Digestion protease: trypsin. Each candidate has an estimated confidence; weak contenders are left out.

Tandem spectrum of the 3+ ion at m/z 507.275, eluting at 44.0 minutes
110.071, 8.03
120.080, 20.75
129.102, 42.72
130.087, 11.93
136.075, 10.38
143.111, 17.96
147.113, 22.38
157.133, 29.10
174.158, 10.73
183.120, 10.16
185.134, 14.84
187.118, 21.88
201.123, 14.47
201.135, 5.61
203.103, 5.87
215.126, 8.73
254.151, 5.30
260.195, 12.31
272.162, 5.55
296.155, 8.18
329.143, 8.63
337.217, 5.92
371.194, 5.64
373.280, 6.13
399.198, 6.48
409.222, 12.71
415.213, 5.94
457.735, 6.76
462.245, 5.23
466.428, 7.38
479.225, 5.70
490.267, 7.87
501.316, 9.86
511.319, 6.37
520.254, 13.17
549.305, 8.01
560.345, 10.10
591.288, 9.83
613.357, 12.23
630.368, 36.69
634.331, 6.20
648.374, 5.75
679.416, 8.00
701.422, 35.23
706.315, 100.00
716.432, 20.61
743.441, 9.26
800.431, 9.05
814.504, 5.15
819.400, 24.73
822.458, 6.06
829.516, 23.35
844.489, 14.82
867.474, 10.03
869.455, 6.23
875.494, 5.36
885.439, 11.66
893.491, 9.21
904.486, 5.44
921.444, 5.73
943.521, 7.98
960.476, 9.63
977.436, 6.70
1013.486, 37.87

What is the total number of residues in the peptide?
It contains 13 residues.

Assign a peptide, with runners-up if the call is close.
SRFEADLAQEILK - very high

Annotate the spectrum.
- imm(F), 120.080
- y1-18, 129.102
- y1-17, 130.087
- y1, 147.113
- y2, 260.195
- int. AQE, 329.143
- int. QEI, 371.194
- y3, 373.280
- b4, 520.254
- b5, 591.288
- y5-17, 613.357
- y6, 701.422
- b6, 706.315
- y7, 814.504
- b7, 819.400